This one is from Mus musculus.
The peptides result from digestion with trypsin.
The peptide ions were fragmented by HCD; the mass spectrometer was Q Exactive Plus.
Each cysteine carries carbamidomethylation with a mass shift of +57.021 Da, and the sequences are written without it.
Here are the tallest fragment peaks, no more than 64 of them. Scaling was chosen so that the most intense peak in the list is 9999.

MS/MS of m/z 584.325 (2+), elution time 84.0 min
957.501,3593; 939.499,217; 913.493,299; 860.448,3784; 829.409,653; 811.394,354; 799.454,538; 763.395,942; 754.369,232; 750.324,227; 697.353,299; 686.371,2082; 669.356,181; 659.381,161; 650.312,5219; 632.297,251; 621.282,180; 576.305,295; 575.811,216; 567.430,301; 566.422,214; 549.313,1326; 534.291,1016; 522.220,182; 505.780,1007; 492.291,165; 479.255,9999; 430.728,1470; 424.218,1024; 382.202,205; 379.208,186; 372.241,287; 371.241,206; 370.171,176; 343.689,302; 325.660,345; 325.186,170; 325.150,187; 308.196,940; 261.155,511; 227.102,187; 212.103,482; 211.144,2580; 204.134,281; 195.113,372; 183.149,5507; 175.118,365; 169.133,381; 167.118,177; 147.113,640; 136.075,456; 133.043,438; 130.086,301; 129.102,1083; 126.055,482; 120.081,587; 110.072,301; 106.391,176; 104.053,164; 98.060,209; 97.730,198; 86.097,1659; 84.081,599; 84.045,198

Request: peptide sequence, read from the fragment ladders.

Given a precursor m/z of 584.325 and a charge of 2+, the neutral mass equals 1166.635 Da.

y series, C-terminal residue first, counted from water plus a proton (19.018):
y1 147.113: +128.095 = K
y2 204.134: +57.021 = G
y3 261.155: +57.021 = G
y4 424.218: +163.063 = Y
y6 650.312: +226.094 = a gap that may be E + P (this step gives no order)
y7 763.395: +113.083 = L/I
y8 860.448: +97.053 = P
y9 957.501: +97.053 = P
Gap between the last y ion and the whole peptide (MH+): 210.14 = a gap that may be L/I + P (this step gives no order)

The b ladder begins at 1.007 (a proton) and is read from the N-terminus:
b2 211.144: +210.137 = a gap that may be L/I + P (this step gives no order)
b3 308.196: +97.052 = P

Putting the steps together: (210.137 Da)PPL(226.094 Da)YGGK. This is not a full sequence. Each L may be isoleucine.

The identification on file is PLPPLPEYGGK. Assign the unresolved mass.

210.137 Da is PL, whose residues add up to 210.137.
226.094 Da is PE, whose residues add up to 226.095.
The peptide's calculated mass is 1166.634 Da.

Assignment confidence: 99%
Fragment annotation: {"84.05": "immonium E-H2O", "84.08": "immonium K-NH3", "86.10": "immonium L/I", "129.10": "y1-H2O", "130.09": "y1-NH3", "136.08": "immonium Y", "147.11": "y1", "167.12": "PP-CO internal", "183.15": "a2", "195.11": "PP internal", "204.13": "y2", "211.14": "b2", "227.10": "PE internal", "261.16": "y3", "308.20": "b3", "325.66": "y6++", "382.20": "y7++", "424.22": "y4", "430.73": "y8++", "479.26": "y9++", "534.29": "PPLPE internal", "575.81": "parent-NH3++", "632.30": "y6-H2O", "650.31": "y6", "697.35": "PPLPEY internal", "763.40": "y7", "860.45": "y8", "939.50": "y9-H2O", "957.50": "y9"}